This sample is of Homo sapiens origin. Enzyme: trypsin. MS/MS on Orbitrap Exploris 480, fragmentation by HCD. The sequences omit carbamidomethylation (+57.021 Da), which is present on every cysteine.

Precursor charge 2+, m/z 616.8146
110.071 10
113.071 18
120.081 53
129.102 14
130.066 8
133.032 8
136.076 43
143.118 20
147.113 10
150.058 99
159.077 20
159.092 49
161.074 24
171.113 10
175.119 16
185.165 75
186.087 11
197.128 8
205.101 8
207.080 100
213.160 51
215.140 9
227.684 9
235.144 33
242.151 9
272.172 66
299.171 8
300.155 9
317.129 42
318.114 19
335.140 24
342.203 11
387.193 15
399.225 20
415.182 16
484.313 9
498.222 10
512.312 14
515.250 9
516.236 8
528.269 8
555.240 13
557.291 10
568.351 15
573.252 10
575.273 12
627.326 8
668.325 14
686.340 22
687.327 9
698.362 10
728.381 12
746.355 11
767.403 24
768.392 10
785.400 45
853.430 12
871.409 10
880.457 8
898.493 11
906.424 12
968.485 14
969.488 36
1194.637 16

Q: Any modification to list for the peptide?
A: Negative.

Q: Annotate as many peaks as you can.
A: 150.06 y1+ | 207.08 y2+ | 335.14 y3+ | 213.16 b2+ | 342.20 b3+ | 399.23 b4+ | 512.31 b5+ | 627.33 b6+ | 728.38 b7+ | 785.40 b8+ | 898.49 b9+ | 317.13 y3-H2O+ | 318.11 y3-NH3+ | 767.40 b8-H2O+ | 185.17 a2+ | 484.31 a5+ | 299.17 internal-GLQ | 300.16 internal-IEG | 415.18 internal-EGLD

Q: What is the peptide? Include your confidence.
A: VIEGLDTGLQGM, probability 99%

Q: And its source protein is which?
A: Peptidyl-prolyl cis-trans isomerase FKBP10 (FKBP10, Q96AY3), residues 435 to 446.